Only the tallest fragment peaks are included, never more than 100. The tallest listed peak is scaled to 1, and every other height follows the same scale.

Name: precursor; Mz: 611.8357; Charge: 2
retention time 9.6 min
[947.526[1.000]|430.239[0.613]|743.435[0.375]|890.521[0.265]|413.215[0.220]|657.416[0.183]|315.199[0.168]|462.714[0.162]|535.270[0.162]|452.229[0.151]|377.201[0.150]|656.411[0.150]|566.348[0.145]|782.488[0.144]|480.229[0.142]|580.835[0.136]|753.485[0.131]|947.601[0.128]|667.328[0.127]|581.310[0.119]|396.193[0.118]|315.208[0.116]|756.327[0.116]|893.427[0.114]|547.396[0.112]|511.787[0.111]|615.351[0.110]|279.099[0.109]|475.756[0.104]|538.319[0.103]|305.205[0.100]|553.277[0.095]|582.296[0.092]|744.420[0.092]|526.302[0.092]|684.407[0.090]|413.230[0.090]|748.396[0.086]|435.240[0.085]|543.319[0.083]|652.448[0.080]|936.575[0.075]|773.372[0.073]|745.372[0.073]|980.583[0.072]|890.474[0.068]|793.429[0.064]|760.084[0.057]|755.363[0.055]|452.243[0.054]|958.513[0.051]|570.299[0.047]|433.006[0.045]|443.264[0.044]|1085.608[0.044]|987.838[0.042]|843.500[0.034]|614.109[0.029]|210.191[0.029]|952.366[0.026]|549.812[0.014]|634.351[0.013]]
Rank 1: M(ox)KGFSLLPGTR
Confidence: high
Modifications: oxidation on M1
Calculated mass: 1221.6540 Da
Intensity explained: 43%
Measured neutral mass: 1221.657 Da
Stretches of unproven order: G9-R11
Ions assigned: 413.22: y4-NH3, 430.24: y4, 452.23: a4, 480.23: b4, 526.30: y5-NH3, 538.32: y10++, 543.32: y5, 656.41: y6, 743.44: y7, 793.43: b7, 890.47: b8, 890.52: y8, 947.53: y9

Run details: The proteins were cleaved with trypsin.